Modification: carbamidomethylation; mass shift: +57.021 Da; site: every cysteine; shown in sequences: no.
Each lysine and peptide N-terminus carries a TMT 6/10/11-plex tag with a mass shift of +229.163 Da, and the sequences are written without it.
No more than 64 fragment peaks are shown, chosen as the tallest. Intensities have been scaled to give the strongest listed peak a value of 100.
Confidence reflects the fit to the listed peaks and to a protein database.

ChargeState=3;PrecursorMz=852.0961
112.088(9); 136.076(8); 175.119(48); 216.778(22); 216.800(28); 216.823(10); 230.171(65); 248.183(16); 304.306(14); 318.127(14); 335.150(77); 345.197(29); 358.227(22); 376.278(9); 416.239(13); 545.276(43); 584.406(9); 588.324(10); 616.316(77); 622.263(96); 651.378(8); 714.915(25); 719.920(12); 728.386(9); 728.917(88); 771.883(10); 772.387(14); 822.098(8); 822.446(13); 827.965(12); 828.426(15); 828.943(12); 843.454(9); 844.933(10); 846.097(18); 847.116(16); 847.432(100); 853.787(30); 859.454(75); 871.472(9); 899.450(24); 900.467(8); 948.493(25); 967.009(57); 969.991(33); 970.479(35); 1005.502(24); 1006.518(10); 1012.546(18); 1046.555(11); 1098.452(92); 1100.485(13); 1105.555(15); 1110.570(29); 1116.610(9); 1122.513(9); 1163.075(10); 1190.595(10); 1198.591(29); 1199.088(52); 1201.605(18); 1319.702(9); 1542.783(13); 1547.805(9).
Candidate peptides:
* DAEAPWLSKPTYDSAECR [near certain]
Modified residues: only the fixed ones
Molecular formula: C106[13C]8H174N26[15N]2O36S
Calculated monoisotopic mass: 2553.2575 Da
Intensity explained: 57%
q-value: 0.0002
What each peak is:
622.263,y5+
1098.452,y9+
728.917,b9++
616.316,b4+
335.150,y2+
230.171,whole tag
967.009,b13++
175.119,y1+
545.276,b3+
969.991,y14++
1110.570,b16++
345.197,b1+
1005.502,y15++
899.450,b6+
846.097,parent-H2O+++
1012.546,b7+
1105.555,y17++
828.426,y12++
318.127,y2-NH3+
772.387,y11++ isotope
416.239,b2+
719.920,b9-H2O++
827.965,b11++
1190.595,b17++
588.324,a4+
771.883,y11++
112.088,imm(R-NH3)
136.076,imm(Y)

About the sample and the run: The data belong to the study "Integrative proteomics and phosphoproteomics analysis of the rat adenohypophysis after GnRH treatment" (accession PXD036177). Sample species: Rattus norvegicus. Enzymatic digestion was performed using trypsin. Spectra were acquired by HCD fragmentation; the instrument was Q Exactive HF.